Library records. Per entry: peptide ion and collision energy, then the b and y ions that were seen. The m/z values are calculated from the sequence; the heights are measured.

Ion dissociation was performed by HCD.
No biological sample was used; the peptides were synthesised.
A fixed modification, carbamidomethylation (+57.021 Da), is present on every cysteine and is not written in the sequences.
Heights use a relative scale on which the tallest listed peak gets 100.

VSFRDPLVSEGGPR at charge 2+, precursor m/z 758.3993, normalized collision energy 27
175.12 -- 9 "y1"
187.11 -- 9 "b2"
272.17 -- 4 "y2"
329.19 -- 8 "y3"
386.21 -- 43 "y4"
490.28 -- 12 "b4"
602.29 -- 12 "y6"
605.30 -- 83 "b5"
701.36 -- 52 "y7"
911.49 -- 100 "y9"
914.51 -- 15 "b8"
1026.52 -- 17 "y10"
1130.58 -- 27 "b10"
1187.61 -- 4 "b11"
1244.63 -- 10 "b12"
1341.68 -- 4 "b13"

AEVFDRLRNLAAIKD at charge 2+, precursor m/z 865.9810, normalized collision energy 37
201.09 -- 37 "b2"
262.14 -- 38 "y2"
300.16 -- 14 "b3"
494.27 -- 8 "b8^2"
551.29 -- 6 "b9^2"
585.36 -- 56 "y10^2"
607.84 -- 7 "b10^2"
630.38 -- 6 "y6"
643.35 -- 15 "b11^2"
678.87 -- 42 "b12^2"
718.35 -- 5 "b6"
735.41 -- 12 "b13^2"
744.43 -- 17 "y7"
765.94 -- 26 "y13^2"
799.46 -- 100 "b14^2"

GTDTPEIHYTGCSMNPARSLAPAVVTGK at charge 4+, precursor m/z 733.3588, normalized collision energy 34
147.11 -- 29 "y1"
159.08 -- 54 "b2"
204.13 -- 65 "y2"
274.10 -- 16 "b3"
305.18 -- 100 "y3"
336.21 -- 12 "y7^2"
375.15 -- 34 "b4"
404.25 -- 40 "y4"
503.32 -- 9 "y5"
574.36 -- 4 "y6"
633.88 -- 21 "y13^2"
671.41 -- 31 "y7"
690.90 -- 12 "y14^2"
739.70 -- 23 "y21^3"
742.45 -- 8 "y8"
756.42 -- 6 "y15^2"
777.40 -- 11 "y22^3"
799.94 -- 9 "y16^2"
820.41 -- 4 "y23^3"
851.39 -- 4 "b8"
852.76 -- 49 "y24^3"
879.95 -- 6 "y17^2"
886.44 -- 11 "y25^3"
908.46 -- 28 "y18^2"
924.79 -- 10 "y26^3"
958.99 -- 33 "y19^2"
1040.52 -- 33 "y20^2"
1109.05 -- 18 "y21^2"
1165.59 -- 6 "y22^2"
1266.75 -- 4 "y13"

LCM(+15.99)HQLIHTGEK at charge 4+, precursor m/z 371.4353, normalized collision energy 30
147.11 -- 94 "y1"
276.16 -- 9 "y2"
286.15 -- 49 "y5^2"
333.18 -- 56 "y3"
342.69 -- 10 "y6^2"
343.64 -- 10 "b5^2"
403.87 -- 13 "y10^3"
434.22 -- 100 "y4"
457.22 -- 38 "y11^3"
531.79 -- 50 "y9^2"
571.28 -- 76 "y5"
684.37 -- 15 "y6"
686.27 -- 31 "b5"
797.45 -- 10 "y7"

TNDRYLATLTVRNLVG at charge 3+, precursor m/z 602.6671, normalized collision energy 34
175.11 -- 13 "y2"
216.10 -- 5 "b2"
468.23 -- 7 "b8^2"
558.34 -- 15 "y5"
575.30 -- 7 "b10^2"
650.29 -- 9 "b5"
657.40 -- 15 "y6"
702.88 -- 11 "b12^2"
758.45 -- 66 "y7"
759.90 -- 100 "b13^2"
763.37 -- 16 "b6"
816.45 -- 65 "b14^2"
834.41 -- 30 "b7"
871.54 -- 20 "y8"
935.46 -- 29 "b8"
972.58 -- 12 "y9"
1048.54 -- 7 "b9"

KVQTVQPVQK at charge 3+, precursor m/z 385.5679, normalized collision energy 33
138.09 -- 2 "y2^2"
147.11 -- 15 "y1"
178.62 -- 1 "b3^2"
228.17 -- 11 "b2"
229.14 -- 1 "b4^2"
236.15 -- 13 "y4^2"
275.17 -- 41 "y2"
356.23 -- 19 "b3"
374.24 -- 24 "y3"
457.28 -- 56 "b4"
471.29 -- 100 "y4"
556.35 -- 32 "b5"
599.35 -- 4 "y5"
684.40 -- 2 "b6"

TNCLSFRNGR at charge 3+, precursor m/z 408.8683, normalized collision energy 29
175.12 -- 24 "y1"
216.10 -- 14 "b2"
325.18 -- 5 "y5^2"
346.18 -- 5 "y3"
368.70 -- 61 "y6^2"
425.24 -- 36 "y7^2"
505.25 -- 100 "y8^2"
562.27 -- 67 "y9^2"

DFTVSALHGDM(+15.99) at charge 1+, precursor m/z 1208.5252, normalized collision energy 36
166.05 -- 4 "y1"
263.10 -- 9 "b2"
281.08 -- 3 "y2"
338.10 -- 8 "y3"
364.15 -- 24 "b3"
463.22 -- 10 "b4"
475.16 -- 100 "y4"
550.25 -- 9 "b5"
588.24 -- 24 "y5"
621.29 -- 21 "b6"
659.28 -- 11 "y6"
734.37 -- 13 "b7"
746.31 -- 16 "y7"
845.38 -- 4 "y8"
871.43 -- 26 "b8"
928.45 -- 14 "b9"
946.43 -- 3 "y9"
1043.48 -- 15 "b10"
1093.50 -- 3 "y10"

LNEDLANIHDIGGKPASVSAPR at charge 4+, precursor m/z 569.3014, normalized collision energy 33
175.12 -- 20 "y1"
228.13 -- 52 "b2"
272.17 -- 11 "y2"
343.21 -- 11 "y3"
357.18 -- 15 "b3"
392.72 -- 74 "y8^2"
430.24 -- 31 "y4"
464.58 -- 8 "y14^3"
472.20 -- 8 "b4"
502.28 -- 6 "y15^3"
513.79 -- 8 "y11^2"
540.29 -- 14 "y16^3"
563.97 -- 48 "y17^3"
570.33 -- 80 "y12^2"
601.67 -- 35 "y18^3"
616.34 -- 39 "y6"
627.84 -- 26 "y13^2"
640.01 -- 17 "y19^3"
668.34 -- 11 "b20^3"
683.02 -- 15 "y20^3"
687.38 -- 33 "y7"
696.37 -- 49 "y14^2"
721.04 -- 14 "y21^3"
752.92 -- 13 "y15^2"
784.43 -- 100 "y8"
809.94 -- 15 "y16^2"
845.46 -- 31 "y17^2"
959.51 -- 12 "y19^2"

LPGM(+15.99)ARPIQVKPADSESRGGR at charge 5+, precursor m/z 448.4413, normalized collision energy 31
175.12 -- 2 "y1"
211.14 -- 5 "b2"
266.65 -- 18 "y5^2"
289.16 -- 1 "y3"
344.50 -- 14 "y10^3"
370.20 -- 2 "b7^2"
374.69 -- 22 "y7^2"
387.20 -- 3 "y11^3"
432.20 -- 5 "y8^2"
467.72 -- 10 "y9^2"
490.77 -- 3 "b9^2"
516.25 -- 100 "y10^2"
532.95 -- 1 "y15^3"
580.29 -- 8 "y11^2"
608.67 -- 5 "y17^3"
629.83 -- 6 "y12^2"
657.68 -- 4 "y18^3"
676.68 -- 12 "y19^3"
739.39 -- 3 "b7"